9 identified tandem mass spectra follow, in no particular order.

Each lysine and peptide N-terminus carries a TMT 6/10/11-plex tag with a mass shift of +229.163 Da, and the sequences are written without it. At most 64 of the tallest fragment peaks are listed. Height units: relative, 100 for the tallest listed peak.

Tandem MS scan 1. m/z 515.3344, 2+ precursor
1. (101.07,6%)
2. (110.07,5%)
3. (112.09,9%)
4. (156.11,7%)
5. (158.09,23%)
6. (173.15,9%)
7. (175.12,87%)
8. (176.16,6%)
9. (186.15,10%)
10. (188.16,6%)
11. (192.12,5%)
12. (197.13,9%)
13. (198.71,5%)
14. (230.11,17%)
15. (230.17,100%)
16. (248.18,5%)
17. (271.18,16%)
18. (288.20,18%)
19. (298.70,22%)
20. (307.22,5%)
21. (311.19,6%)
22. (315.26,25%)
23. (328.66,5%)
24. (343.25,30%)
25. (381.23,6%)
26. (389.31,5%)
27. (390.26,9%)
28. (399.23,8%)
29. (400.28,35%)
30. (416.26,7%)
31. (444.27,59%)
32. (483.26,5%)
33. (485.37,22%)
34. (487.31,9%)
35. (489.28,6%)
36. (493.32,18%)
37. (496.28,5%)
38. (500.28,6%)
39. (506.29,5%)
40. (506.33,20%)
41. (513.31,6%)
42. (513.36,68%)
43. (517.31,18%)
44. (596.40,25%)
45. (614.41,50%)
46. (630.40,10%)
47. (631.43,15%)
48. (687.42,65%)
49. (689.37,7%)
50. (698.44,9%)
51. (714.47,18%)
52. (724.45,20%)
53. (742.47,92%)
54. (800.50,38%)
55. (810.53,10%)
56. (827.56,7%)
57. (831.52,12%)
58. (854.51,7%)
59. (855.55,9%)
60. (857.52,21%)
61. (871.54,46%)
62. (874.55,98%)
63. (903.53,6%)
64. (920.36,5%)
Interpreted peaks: y1 175.12 | y2 288.20 | y3 416.26 | y4 517.31 | y5 630.40 | y6 687.42 | b1 343.25 | b2 400.28 | b3 513.36 | b4 614.41 | b5 742.47 | b6 855.55 | y1-NH3 158.09 | y2-NH3 271.18 | y3-NH3 399.23 | y4-NH3 500.28 | b4-H2O 596.40 | b5-H2O 724.45 | a1 315.26 | a3 485.37 | a5 714.47 | a6 827.56 | parent-H2O 2+ 506.33 | int(TQ) 230.11 | imm. Q 101.07 | imm. R-NH3 112.09 | cleaved tag 230.17
Candidate sequences:
1) LGITQLR: 99%
Modifications: only the fixed ones
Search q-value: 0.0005

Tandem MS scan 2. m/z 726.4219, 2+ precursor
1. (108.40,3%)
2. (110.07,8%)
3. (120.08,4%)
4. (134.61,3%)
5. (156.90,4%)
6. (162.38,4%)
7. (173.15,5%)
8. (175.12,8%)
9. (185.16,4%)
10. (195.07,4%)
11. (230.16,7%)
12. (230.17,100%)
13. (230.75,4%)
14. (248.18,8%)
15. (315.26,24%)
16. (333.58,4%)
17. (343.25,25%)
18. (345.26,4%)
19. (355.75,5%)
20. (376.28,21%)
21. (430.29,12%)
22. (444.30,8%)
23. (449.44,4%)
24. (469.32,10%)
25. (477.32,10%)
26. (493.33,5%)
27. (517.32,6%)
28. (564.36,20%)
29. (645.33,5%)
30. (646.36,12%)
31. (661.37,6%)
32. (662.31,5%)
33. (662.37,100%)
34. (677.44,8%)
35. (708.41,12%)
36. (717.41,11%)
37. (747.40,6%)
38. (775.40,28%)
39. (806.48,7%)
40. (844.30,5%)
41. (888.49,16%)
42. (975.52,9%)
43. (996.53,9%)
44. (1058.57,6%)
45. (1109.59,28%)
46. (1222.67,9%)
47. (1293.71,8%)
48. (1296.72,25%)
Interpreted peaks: y1 376.28 | y2 477.32 | y3 564.36 | y4 677.44 | y5 806.48 | y8 1109.59 | b1 343.25 | b2 430.29 | b3 517.32 | b4 646.36 | b5 775.40 | b6 888.49 | b7 975.52 | b8-H2O 1058.57 | a1 315.26 | a5 747.40 | parent-H2O 2+ 717.41 | cleaved tag 230.17
Candidate sequences:
1) ISSEEISTK: 99%
Modifications: only the fixed ones
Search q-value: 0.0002

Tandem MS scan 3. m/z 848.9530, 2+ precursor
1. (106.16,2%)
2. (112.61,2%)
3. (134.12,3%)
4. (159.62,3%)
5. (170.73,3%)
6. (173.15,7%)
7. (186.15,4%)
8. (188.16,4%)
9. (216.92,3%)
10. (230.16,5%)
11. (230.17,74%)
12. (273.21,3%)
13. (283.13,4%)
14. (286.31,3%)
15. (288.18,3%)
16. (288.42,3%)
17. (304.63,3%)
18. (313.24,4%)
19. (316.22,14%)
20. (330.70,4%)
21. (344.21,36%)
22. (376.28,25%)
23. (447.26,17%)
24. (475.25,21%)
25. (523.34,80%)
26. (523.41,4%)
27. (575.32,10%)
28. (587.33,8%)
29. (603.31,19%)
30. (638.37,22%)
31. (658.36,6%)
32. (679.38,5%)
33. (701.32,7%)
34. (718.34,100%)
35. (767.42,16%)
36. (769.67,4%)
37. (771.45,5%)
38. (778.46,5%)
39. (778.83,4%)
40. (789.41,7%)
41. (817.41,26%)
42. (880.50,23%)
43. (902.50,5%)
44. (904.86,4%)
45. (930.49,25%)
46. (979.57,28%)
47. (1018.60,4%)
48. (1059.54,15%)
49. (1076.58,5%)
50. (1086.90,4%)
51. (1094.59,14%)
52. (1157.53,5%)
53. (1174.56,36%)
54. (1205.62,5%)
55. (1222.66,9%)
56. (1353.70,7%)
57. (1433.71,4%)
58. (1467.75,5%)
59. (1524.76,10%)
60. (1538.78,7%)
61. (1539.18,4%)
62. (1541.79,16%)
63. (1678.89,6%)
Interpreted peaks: y1 376.28 | y2 523.34 | y3 638.37 | y4 767.42 | y5 880.50 | y6 979.57 | y7 1094.59 | y8 1222.66 | y9 1353.70 | b1 344.21 | b2 475.25 | b3 603.31 | b4 718.34 | b5 817.41 | b6 930.49 | b7 1059.54 | b8 1174.56 | y7-H2O 1076.58 | y8-NH3 1205.62 | b4-NH3 701.32 | b8-NH3 1157.53 | a1 316.22 | a2 447.26 | a3 575.32 | a5 789.41 | a6 902.50 | cleaved tag 230.17
Candidate sequences:
1) NMQDVLEDFK: 99%
Modifications: only the fixed ones
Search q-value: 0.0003

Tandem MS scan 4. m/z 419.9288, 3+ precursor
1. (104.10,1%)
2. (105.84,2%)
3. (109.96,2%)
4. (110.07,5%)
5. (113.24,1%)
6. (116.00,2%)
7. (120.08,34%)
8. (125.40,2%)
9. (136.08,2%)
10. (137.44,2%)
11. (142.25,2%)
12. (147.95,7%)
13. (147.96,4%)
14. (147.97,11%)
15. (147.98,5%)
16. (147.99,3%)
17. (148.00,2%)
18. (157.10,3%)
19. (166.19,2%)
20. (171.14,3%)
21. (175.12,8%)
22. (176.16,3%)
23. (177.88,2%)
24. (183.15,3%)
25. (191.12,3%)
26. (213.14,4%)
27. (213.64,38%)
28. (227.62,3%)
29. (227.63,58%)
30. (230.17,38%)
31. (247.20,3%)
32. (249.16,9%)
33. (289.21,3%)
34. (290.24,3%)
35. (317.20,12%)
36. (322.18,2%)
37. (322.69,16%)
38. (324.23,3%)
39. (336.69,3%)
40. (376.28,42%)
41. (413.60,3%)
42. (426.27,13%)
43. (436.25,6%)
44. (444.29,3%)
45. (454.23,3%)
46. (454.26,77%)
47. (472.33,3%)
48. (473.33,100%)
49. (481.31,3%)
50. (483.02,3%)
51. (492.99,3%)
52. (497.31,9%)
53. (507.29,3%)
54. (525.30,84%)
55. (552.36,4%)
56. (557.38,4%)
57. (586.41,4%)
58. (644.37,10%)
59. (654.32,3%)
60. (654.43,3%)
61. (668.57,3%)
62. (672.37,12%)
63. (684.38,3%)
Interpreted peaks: y1 376.28 | y2 473.33 | y3 586.41 | b1 317.20 | b2 454.26 | b2 2+ 227.63 | b3 525.30 | b4 672.37 | b4 2+ 336.69 | b2-H2O 436.25 | b3-H2O 507.29 | a1 289.21 | a2 426.27 | a3 497.31 | a4 644.37 | imm. H 110.07 | imm. F 120.08 | cleaved tag 230.17
Candidate sequences:
1) SHAFLPK: 99%
Modifications: only the fixed ones
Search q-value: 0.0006

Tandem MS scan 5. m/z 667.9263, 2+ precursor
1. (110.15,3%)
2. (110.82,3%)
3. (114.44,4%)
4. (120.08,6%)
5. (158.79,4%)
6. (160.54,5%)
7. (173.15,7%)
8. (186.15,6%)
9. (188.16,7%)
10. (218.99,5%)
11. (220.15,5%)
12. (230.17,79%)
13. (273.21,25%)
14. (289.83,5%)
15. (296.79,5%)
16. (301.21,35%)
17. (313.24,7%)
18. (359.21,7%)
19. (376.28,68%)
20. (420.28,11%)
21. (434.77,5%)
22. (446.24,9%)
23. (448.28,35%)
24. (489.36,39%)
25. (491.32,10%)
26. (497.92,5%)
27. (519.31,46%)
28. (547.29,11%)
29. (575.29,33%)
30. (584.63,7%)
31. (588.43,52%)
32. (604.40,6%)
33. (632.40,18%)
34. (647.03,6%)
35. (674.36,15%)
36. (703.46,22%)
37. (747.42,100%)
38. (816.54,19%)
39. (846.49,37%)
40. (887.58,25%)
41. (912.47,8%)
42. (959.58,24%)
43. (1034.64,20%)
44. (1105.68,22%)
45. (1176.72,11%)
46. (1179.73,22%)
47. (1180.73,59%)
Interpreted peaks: y1 376.28 | y2 489.36 | y3 588.43 | y4 703.46 | y5 816.54 | y6 887.58 | y7 1034.64 | b1 301.21 | b2 448.28 | b3 519.31 | b4 632.40 | b5 747.42 | b6 846.49 | b7 959.58 | a1 273.21 | a2 420.28 | a3 491.32 | a4 604.40 | imm. F 120.08 | cleaved tag 230.17
Candidate sequences:
1) AFALDVIK: 99%
Modifications: only the fixed ones
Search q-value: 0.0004

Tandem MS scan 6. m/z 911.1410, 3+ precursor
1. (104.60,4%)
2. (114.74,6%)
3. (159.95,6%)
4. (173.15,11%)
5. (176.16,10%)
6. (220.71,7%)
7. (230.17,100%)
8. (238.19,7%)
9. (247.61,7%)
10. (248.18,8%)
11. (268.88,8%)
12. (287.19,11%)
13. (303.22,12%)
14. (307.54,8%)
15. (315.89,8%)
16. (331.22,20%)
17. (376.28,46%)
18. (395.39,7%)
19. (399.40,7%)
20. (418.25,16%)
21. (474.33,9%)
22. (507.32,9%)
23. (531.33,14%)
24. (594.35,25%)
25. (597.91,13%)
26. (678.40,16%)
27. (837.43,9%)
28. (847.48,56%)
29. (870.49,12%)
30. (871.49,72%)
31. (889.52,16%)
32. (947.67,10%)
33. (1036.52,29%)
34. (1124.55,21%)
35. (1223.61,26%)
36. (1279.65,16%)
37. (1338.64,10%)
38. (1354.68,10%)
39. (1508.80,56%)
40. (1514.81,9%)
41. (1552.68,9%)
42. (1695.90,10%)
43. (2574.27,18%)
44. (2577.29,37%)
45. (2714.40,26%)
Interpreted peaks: y1 376.28 | y2 507.32 | y3 594.35 | y5 837.43 | y8 1124.55 | y9 1223.61 | y10 1338.64 | y11 1695.90 | b1 331.22 | b2 418.25 | b3 531.33 | b4 678.40 | b7 1036.52 | b9 1508.80 | a1 303.22 | cleaved tag 230.17
Candidate sequences:
1) TSLFENDKDVGTENESMK: 99%
Modifications: only the fixed ones
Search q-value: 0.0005

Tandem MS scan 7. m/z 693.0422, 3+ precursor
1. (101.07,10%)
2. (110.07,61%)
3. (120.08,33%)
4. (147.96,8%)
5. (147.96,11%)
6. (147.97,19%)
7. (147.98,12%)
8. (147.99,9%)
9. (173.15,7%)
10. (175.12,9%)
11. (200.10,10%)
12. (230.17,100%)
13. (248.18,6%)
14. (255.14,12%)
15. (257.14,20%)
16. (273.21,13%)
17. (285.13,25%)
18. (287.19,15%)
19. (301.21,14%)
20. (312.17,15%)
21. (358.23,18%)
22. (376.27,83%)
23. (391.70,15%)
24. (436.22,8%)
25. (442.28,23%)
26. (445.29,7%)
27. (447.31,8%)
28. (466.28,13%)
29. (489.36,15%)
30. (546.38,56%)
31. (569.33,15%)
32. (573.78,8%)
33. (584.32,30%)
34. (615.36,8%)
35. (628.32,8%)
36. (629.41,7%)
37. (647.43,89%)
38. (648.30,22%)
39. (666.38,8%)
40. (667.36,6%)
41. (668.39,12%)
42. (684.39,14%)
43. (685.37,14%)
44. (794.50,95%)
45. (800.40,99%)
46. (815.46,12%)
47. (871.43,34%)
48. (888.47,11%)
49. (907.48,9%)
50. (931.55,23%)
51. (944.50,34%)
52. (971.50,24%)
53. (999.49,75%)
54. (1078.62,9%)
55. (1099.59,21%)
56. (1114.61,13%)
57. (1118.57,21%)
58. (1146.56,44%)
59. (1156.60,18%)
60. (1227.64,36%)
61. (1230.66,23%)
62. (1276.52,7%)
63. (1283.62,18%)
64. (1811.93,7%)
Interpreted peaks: y1 376.27 | y2 489.36 | y3 546.38 | y4 647.43 | y5 794.50 | y6 931.55 | y6 2+ 466.28 | y7 1078.62 | b1 301.21 | b2 358.23 | b4 584.32 | b5 685.37 | b6 800.40 | b7 871.43 | b8 999.49 | b9 1146.56 | b10 1283.62 | y4-H2O 629.41 | b5-H2O 667.36 | a1 273.21 | a8 971.50 | a9 1118.57 | int(AQ) 200.10 | int(FH-CO) 257.14 | int(FH) 285.13 | imm. Q 101.07 | imm. H 110.07 | imm. F 120.08 | cleaved tag 230.17
Candidate sequences:
1) AGPETDAQFHFTGIK: 99%
Modifications: only the fixed ones
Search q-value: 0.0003

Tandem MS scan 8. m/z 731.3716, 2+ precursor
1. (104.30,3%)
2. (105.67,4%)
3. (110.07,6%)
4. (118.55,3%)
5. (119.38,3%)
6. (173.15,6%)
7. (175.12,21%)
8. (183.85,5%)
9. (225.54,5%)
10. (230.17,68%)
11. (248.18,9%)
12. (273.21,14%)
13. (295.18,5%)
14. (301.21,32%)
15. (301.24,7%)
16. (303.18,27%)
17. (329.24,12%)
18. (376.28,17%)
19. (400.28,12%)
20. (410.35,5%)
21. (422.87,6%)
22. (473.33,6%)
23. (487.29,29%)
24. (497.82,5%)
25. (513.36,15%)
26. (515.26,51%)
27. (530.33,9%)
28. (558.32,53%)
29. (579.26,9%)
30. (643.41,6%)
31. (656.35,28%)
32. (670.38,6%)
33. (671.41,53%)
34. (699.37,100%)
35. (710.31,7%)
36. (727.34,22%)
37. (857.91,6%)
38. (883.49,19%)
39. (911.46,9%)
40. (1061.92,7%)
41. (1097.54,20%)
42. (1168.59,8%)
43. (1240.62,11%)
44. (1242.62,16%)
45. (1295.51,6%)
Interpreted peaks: y1 175.12 | y2 303.18 | y4 579.26 | b1 301.21 | b2 487.29 | b3 558.32 | b4 671.41 | b6 883.49 | y4-CH4SO 515.26 | y6-CH4SO 727.34 | y8-CH4SO 911.46 | y9-CH4SO 1097.54 | a1 273.21 | a3 530.33 | a4 643.41 | parent-CH4SO 2+ 699.37 | cleaved tag 230.17
Candidate sequences:
1) AWAIPDM[Oxidation]EQR: 99%
Modifications: oxidation on M7
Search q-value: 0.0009

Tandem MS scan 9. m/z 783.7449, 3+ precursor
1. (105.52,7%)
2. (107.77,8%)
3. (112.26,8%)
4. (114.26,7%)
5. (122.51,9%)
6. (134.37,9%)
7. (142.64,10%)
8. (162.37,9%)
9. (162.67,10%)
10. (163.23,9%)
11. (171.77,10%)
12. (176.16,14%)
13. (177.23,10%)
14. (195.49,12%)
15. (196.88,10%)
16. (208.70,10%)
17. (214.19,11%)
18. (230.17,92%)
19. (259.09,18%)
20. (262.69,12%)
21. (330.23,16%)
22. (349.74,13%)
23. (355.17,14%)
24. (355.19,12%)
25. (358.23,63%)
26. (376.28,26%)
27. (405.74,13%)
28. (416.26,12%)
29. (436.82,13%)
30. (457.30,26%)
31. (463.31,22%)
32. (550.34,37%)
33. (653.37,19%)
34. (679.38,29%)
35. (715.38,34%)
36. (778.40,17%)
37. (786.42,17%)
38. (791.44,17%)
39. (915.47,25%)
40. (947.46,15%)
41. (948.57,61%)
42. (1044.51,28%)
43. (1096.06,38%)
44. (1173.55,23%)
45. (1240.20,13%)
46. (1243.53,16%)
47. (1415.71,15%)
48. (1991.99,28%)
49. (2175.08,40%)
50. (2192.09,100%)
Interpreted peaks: y1 376.28 | y2 463.31 | y3 550.34 | y4 679.38 | y6 948.57 | y9 2+ 653.37 | y15 1991.99 | b1 358.23 | b2 457.30 | b4 715.38 | b5 786.42 | b6 915.47 | b7 1044.51 | b8 1173.55 | a1 330.23 | int(EE) 259.09 | cleaved tag 230.17
Candidate sequences:
1) QVEEAEEEIDRLESSK: 99%
Modifications: only the fixed ones
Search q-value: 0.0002

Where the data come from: This one is from Canis lupus familiaris. Cleaved with trypsin. Instrument: Orbitrap Fusion Lumos.